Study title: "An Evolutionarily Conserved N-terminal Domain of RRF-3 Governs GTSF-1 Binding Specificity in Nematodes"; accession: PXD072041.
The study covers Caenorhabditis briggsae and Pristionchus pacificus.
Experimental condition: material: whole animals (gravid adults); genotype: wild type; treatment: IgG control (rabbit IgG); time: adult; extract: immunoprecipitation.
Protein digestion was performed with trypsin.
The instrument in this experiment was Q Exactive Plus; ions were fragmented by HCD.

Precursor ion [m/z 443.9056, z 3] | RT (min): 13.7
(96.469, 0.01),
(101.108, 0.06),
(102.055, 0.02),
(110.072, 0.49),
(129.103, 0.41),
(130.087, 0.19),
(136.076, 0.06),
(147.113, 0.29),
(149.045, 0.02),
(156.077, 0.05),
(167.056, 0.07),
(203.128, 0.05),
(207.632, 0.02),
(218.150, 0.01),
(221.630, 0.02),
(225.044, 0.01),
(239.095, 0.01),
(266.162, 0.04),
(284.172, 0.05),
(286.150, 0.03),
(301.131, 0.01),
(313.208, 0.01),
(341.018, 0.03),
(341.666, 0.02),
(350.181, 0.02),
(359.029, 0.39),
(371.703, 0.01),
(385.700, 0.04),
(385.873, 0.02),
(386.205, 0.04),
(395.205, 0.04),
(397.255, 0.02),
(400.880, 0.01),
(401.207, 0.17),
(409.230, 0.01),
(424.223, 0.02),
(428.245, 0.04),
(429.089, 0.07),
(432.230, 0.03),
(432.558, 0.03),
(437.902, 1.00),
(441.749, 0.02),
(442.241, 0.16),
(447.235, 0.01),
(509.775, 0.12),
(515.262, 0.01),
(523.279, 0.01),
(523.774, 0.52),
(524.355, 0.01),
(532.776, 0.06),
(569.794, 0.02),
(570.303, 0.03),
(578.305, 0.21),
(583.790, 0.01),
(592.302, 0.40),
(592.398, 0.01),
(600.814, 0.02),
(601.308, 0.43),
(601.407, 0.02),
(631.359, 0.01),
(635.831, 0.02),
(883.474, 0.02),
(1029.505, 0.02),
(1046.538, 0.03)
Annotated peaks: 147.113 [y1+] | 284.172 [y2+] | 447.235 [y3+] | 631.359 [y5+] | 313.208 [b2+] | 221.630 [b3++] | 286.150 [b4++] | 350.181 [b5++] | 385.700 [b6++] | 883.474 [b7+] | 442.241 [b7++] | 1046.538 [b8+] | 523.774 [b8++] | 592.302 [b9++] | 129.103 [y1-H2O+] | 130.087 [y1-NH3+] | 266.162 [y2-H2O+] | 371.703 [y6-NH3++] | 578.305 [y9-H2O++] | 341.666 [b5-NH3++] | 1029.505 [b8-NH3+] | 515.262 [b8-NH3++] | 583.790 [b9-NH3++] | 437.902 [precursor-H2O+++] | 301.131 [YH internal] | 101.108 [immonium K] | 102.055 [immonium E] | 110.072 [immonium H] | 136.076 [immonium Y]
ID: RREEQALYHK
Assignment confidence: 99%
Also possible: none close
Modified residues: none; Monoisotopic mass: 1328.6949 Da; Matched intensity: 68%; Bonds covered: 8 of 9; Species: Pristionchus pacificus; Neutral mass: 1328.695 Da